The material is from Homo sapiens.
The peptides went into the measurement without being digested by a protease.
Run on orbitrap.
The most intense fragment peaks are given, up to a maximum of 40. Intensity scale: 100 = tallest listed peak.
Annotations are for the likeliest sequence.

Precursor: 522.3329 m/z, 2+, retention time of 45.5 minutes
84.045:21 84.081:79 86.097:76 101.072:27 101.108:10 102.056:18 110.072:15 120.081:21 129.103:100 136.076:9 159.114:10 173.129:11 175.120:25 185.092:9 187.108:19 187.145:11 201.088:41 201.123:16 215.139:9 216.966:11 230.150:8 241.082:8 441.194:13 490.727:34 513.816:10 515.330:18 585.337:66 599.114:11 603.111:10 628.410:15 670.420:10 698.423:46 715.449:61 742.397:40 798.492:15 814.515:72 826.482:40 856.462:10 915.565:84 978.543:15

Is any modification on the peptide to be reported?
No modification to report.

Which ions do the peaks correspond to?
immonium Q-NH3 at 84.045, immonium K-NH3 at 84.081, immonium L/I at 86.097, immonium Q at 101.072, a_1 at 101.108, y_1 at 175.120, b_2 at 230.150, precursor-NH3^2+ at 513.816, y_4 at 515.330, b_6 at 628.410, y_6-NH3 at 698.423, y_6 at 715.449, y_7 at 814.515, y_8 at 915.565

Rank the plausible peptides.
* KTVSLVLQR (confidence 0.99)

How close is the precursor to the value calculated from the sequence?
The calculated m/z is 522.3322, so the error is +1.3 ppm.

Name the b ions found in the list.
b2 and b6.

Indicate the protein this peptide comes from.
Acyl-CoA-binding domain-containing protein 6 (ACBD6, Q9BR61), residues 268 to 276.

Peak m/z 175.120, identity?
What appears at m/z 175.120 is y_1, namely the last residue (R), charge 1+.